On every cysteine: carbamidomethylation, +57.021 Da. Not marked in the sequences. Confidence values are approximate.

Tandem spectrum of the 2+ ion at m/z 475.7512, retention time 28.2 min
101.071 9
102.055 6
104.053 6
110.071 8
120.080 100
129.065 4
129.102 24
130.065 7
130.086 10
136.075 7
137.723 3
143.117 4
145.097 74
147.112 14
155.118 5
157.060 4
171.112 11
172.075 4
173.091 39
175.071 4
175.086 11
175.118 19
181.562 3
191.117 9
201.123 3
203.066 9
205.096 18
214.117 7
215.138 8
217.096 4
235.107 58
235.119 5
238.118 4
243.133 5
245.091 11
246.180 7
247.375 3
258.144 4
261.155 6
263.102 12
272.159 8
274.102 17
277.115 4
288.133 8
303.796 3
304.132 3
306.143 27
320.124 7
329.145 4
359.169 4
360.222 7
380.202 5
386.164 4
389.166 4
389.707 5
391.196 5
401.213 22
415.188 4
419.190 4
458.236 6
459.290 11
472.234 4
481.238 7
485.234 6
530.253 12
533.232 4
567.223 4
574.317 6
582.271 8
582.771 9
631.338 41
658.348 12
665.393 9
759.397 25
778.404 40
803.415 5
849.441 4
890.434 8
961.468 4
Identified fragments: 120.080 immonium F, 129.102 y1-H2O, 130.086 y1-NH3, 145.097 a2, 147.112 y1, 173.091 b2, 246.180 y2, 320.124 int FGD, 329.145 int DVN, 359.169 b4-H2O, 360.222 y3, 386.164 int GDVN, 389.707 y7^2, 419.190 int FGDV, 459.290 y4, 574.317 y5, 631.338 y6, 778.404 y7, 849.441 y8
Peptide call: TAFGDVNVK
Posterior probability: 0.99
Modified residues: none; Elemental formula: C42H67N11O14; Precursor error: +1.0 ppm; Explained intensity: 44%; Bonds covered: 8 of 8; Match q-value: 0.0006; Protein match: Integrin beta (LOC116296725, A0A6P8I7I9); Order not shown by the fragments: none

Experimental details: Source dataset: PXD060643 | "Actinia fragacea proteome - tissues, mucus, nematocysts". The sample under study is from Actinia fragacea. Sample conditions: extract: SDT buffer protein extract, trypsin digest. The sample was digested using trypsin. Acquired on Q Exactive HF.